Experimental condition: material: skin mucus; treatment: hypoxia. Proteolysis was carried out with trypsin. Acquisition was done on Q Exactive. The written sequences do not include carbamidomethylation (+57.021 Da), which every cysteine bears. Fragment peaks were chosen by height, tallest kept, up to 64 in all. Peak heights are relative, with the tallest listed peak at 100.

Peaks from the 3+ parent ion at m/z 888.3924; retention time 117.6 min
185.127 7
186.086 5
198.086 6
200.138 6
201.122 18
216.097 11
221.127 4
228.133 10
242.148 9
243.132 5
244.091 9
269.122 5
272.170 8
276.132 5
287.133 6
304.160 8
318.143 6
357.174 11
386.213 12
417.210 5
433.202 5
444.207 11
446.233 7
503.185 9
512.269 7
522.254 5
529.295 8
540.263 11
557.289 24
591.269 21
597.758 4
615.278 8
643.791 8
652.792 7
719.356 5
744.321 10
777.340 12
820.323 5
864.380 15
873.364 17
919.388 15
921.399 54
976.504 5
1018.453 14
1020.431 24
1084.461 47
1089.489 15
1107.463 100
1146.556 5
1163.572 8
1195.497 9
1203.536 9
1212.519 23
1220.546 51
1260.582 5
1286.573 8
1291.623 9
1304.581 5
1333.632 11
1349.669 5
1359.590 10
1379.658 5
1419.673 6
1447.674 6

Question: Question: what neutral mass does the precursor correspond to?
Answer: Multiplying (m/z − 1.00728) by 3 gives a neutral mass of 2662.155 Da.

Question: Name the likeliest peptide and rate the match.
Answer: YDSHPGYVVANTFQYGSWGTEER, 90%

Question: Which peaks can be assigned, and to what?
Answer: 304.160 = y2 +ER; 433.202 = y3 +E; 591.269 = y5 +GT; 777.340 = y6 +W; 864.380 = y7 +S; 921.399 = y8 +G; 1084.461 = y9 +Y; 1212.519 = y10 +Q; 1359.590 = y11 +F; 503.185 = b4; 820.323 = b7 +PGY; 919.388 = b8 +V; 1018.453 = b9 +V; 1089.489 = b10 +A; 1203.536 = b11 +N; 1304.581 = b12 +T; 652.792 = b12^2; 287.133 = y2-NH3; 1195.497 = y10-NH3; 597.758 = y10-H2O^2; 1286.573 = b12-H2O; 643.791 = b12-H2O^2; 186.086 = int AN; 198.086 = int NT-H2O; 216.097 = int NT; 276.132 = int FQ; 318.143 = int PGY; 417.210 = int PGYV
Further peaks fit a co-eluting peptide: SLENLISFEENDNPR, 2+, precursor 888.92. Ions: 201.122 = b2; 272.170 = y2; 386.213 = y3; 444.207 = b4; 557.289 = b5; 615.278 = y5; 744.321 = y6; 873.364 = y7; 1020.431 = y8; 1107.463 = y9; 1220.546 = y10; 1333.632 = y11; 1447.674 = y12